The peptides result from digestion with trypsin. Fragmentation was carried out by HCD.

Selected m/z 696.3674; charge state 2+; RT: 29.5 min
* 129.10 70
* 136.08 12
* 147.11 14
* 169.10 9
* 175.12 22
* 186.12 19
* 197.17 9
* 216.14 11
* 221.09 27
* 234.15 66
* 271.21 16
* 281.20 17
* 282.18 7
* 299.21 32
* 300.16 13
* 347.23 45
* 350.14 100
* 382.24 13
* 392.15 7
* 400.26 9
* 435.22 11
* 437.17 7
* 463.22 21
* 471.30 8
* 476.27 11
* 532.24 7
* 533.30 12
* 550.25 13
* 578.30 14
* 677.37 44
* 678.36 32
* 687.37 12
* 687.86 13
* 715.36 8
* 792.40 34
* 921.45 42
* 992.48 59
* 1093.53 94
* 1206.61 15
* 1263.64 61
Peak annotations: y1 +R = 175.12 | y5 = 578.30 | y6 +V = 677.37 | y7 +D = 792.40 | y8 +E = 921.45 | y9 +A = 992.48 | y10 +T = 1093.53 | y11 +I = 1206.61 | y12 +G = 1263.64 | b2 +KG = 186.12 | b3 +I = 299.21 | b4 +T = 400.26 | b5 +A = 471.30 | b7 +ED = 715.36 | b2-17 = 169.10 | b3-18 = 281.20 | b3-17 = 282.18 | b4-18 = 382.24 | a3 = 271.21 | precursor-18^2 = 687.37 | precursor-17^2 = 687.86
Candidate peptides:
1. KGITAEDVNAAFR: almost certain
Modifications: none
Theoretical neutral mass: 1390.7205 Da
Precursor mass error: -0.2 ppm
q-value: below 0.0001
Observed mass: 1390.720 Da
Residues whose order the peaks leave open: N9-F12